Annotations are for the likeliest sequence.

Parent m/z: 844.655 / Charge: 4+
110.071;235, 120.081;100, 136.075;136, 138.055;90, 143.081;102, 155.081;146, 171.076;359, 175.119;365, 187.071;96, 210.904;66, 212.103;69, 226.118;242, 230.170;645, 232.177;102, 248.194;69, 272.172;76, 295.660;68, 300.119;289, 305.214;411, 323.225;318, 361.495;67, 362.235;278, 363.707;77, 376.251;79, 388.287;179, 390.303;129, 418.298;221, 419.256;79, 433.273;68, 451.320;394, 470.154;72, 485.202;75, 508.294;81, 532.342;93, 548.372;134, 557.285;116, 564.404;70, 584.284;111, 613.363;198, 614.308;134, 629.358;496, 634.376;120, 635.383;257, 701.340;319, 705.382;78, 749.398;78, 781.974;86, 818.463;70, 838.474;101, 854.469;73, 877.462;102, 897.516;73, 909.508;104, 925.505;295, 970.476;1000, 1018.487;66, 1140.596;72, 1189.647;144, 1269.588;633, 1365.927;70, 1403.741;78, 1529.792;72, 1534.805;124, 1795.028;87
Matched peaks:
175.12 → y1
272.17 → y2
557.29 → y5
614.31 → y6
701.34 → y7
970.48 → y10
1269.59 → y13
362.24 → b1
629.36 → b4
854.47 → b7
925.51 → b8
897.52 → a8
226.12 → GPA internal
300.12 → GEP[Oxidation] internal
120.08 → imm F
305.21 → intact tag
Putative IDs:
#1 [TMTpro]-GPP[Oxidation]GPAGAP[Oxidation]GPQGFQGNPGEP[Oxidation]GEP[Oxidation]GVSGPMGPR [35%]
Neutral mass: 3374.591 Da

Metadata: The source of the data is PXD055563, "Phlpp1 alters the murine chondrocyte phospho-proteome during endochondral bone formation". Sample organism: Mus musculus. Sample conditions: material: chondrocytes; extract: total protein (unenriched); fraction: 06. The proteins were cleaved with trypsin. Instrument of acquisition: Orbitrap Fusion Lumos.